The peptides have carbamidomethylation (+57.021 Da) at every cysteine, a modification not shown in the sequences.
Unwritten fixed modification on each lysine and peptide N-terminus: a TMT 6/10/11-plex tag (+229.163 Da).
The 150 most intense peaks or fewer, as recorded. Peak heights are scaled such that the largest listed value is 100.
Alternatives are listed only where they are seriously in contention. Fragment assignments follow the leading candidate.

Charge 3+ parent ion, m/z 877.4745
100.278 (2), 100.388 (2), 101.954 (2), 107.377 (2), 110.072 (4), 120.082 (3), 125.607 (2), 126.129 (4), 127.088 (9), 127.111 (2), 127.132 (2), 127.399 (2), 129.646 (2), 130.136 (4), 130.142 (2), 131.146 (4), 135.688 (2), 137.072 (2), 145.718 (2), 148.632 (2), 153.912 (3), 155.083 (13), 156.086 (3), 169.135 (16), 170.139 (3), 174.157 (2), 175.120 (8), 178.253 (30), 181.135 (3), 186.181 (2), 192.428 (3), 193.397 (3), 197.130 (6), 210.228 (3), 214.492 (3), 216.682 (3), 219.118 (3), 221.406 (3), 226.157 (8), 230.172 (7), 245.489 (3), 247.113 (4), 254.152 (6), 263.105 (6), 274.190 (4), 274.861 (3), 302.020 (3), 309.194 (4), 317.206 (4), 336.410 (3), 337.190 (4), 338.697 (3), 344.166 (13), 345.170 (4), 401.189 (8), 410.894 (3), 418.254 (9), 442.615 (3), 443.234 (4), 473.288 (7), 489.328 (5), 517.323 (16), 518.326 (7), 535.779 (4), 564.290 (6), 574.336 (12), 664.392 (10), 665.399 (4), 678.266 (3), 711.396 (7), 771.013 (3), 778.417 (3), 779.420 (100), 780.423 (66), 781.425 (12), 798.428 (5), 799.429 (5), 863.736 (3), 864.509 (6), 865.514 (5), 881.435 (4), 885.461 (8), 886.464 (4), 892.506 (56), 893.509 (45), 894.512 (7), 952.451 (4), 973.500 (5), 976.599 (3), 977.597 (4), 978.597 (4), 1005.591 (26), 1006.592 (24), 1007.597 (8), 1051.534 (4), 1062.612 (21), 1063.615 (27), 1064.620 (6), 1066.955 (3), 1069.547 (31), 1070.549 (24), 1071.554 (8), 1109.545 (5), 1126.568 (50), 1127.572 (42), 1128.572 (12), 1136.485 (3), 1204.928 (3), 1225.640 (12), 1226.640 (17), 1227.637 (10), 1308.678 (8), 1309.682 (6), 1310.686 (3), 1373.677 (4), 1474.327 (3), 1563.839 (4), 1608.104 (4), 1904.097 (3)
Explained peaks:
y1 175.120
y2 274.190
y5 473.288
y6 574.336
y7 711.396
y8 798.428
y9 885.461
y9 2+ 443.234
y11 1069.547
y12 1126.568
y13 1225.640
b1 317.206
b2 418.254
b3 517.323
b4 664.392
b5 779.420
b6 892.506
b7 1005.591
b8 1062.612
y11-H2O 1051.534
y12-NH3 1109.545
y14-CH4SO 1308.678
a3 489.328
a6 864.509
a7 977.597
internal-GP-CO 127.088
internal-GP 155.083
internal-PV-CO 169.135
internal-PV 197.130
internal-VM(+15.99)-CO 219.118
internal-VM(+15.99) 247.113
internal-GPV 254.152
internal-FD 263.105
internal-PVM(+15.99) 344.166
internal-GPVM(+15.99) 401.189
H immonium 110.072
F immonium 120.082
intact tag 230.172
reporter 126.129
reporter 127.132
reporter 130.136
reporter 130.142
reporter 131.146
internal-GP isotope 156.086
internal-PV-CO isotope 170.139
internal-PVM(+15.99) isotope 345.170
b3 isotope 518.326
b4 isotope 665.399
b5 isotope 780.423
b5 2nd isotope 781.425
y8 isotope 799.429
a6 isotope 865.514
y9 isotope 886.464
b6 isotope 893.509
b6 2nd isotope 894.512
a7 isotope 978.597
b7 isotope 1006.592
b7 2nd isotope 1007.597
b8 isotope 1063.615
b8 2nd isotope 1064.620
y11 isotope 1070.549
y11 2nd isotope 1071.554
y12 isotope 1127.572
y12 2nd isotope 1128.572
y13 isotope 1226.640
y13 2nd isotope 1227.637
y14-CH4SO isotope 1309.682
y14-CH4SO 2nd isotope 1310.686
Interpretation: STVFDLIGPVM(+15.99)VGPSSSHTAGAVR
ID confidence: very high, 99%
Alternative assignments: none
Chemical formula: C112[13C]4H189N30[15N]O36S | Theoretical neutral mass: 2629.3737 Da | Precursor mass error: +10.6 ppm | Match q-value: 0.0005 | Protein: L-serine deaminase (Dhaf_3836, B8FS64) | Location: 4-27 | Protein's organism: Desulfitobacterium hafniense | Measured neutral mass: 2629.402 Da | Order not fixed by the main ion series: P9-M11, P14-S15, A20-A22

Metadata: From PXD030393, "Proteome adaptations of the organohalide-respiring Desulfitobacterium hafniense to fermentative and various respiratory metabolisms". The sample is from Desulfitobacterium hafniense DCB-2. The proteins had been digested by trypsin. Spectra were recorded on Orbitrap Fusion Lumos using HCD fragmentation.